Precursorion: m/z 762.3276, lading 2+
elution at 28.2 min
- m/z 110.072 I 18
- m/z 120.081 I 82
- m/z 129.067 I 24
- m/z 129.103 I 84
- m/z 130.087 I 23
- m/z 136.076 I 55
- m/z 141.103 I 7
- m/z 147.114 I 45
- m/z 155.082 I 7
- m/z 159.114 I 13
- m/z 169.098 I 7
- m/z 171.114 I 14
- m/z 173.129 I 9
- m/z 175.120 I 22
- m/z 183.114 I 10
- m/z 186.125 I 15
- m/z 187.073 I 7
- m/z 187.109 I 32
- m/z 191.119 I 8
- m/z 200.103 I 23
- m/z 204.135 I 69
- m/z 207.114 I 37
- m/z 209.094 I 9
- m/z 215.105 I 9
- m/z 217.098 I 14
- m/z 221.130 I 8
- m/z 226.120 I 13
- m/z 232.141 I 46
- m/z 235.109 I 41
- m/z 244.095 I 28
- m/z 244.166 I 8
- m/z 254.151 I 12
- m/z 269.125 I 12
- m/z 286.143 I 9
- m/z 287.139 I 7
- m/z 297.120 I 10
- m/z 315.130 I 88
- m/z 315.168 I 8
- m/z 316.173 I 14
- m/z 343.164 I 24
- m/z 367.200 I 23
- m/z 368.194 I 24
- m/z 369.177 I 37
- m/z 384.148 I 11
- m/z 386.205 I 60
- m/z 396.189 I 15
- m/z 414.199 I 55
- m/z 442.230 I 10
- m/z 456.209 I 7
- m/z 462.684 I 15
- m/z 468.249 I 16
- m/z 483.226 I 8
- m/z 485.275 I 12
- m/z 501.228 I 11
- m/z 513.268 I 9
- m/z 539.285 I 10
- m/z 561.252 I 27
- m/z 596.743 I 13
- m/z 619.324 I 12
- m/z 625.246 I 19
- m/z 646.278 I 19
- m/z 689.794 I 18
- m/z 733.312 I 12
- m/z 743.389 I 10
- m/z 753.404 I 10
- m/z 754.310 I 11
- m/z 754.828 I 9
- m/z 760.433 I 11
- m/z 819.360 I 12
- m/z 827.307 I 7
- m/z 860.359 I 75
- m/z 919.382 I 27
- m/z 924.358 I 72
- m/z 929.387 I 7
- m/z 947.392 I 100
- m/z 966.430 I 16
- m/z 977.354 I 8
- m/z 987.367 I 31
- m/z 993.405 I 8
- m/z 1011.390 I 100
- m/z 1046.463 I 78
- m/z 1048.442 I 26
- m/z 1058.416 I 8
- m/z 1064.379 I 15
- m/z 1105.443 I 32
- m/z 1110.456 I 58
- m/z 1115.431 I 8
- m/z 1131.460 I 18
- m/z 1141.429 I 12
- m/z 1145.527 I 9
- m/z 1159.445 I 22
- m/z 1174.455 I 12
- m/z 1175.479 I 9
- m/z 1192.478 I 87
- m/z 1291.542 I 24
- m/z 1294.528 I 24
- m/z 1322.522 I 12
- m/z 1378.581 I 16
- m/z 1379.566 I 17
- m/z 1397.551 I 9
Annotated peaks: 175.120 is y1, 232.141 is y2, 625.246 is y5, 827.307 is y7, 924.358 is y8, 462.684 is y8++, 1011.390 is y9, 1110.456 is y10, 129.067 is b2, 200.103 is b3, 315.130 is b4, 414.199 is b5, 513.268 is b6, 860.359 is y8-CH4SO, 947.392 is y9-CH4SO, 1046.463 is y10-CH4SO, 1145.527 is y11-CH4SO, 297.120 is b4-H2O, 396.189 is b5-H2O, 386.205 is a5, 485.275 is a6, 244.095 is int GAD, 286.143 is int ADV, 343.164 is int GADV
Rank 1: AGADVVSPSDM[Oxidation]MDGR
ID confidence: 50%
Other possibilities: AGADVVSPSDMM[Oxidation]DGR (confidence 45%)
Positional isomers that this scan does not fully resolve.

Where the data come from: Digest: trypsin. MS2 fragmentation method: HCD.